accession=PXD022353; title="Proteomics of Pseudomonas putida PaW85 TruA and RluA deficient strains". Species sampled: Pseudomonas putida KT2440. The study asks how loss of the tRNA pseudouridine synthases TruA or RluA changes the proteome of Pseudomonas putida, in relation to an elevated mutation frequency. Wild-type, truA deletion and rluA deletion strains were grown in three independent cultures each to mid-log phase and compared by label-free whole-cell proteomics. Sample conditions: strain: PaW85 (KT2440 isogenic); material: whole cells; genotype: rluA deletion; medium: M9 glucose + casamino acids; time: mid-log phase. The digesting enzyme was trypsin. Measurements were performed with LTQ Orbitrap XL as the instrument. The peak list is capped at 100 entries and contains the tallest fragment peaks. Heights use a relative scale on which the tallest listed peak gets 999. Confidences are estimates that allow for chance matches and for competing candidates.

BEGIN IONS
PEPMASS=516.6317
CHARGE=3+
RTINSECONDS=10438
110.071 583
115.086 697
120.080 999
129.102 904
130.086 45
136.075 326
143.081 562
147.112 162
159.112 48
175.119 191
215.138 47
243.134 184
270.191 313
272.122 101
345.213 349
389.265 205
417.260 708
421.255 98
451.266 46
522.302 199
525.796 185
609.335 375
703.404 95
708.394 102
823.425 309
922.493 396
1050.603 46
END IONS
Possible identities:
* AAELLKVDVSTVFR 99%
Calculated monoisotopic mass: 1546.8719 Da
Precursor mass error: +0.9 ppm
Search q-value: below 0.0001
Protein match: Transcriptional regulator, LysR family (PP_5300, Q88C83)
Residues: 84-97
Organism: Pseudomonas putida
Neutral mass: 1546.873 Da
Stretches of unproven order: V12-F13
Peak labels: a2 115.086; imm. F 120.080; b2 143.081; y1 175.119; int EL-CO 215.138; int EL 243.134; b3 272.122; y3 421.255; y4 522.302; y9^2+ 525.796; y5 609.335; y12^2+ 703.404; y6 708.394; y7 823.425; y8 922.493; y9 1050.603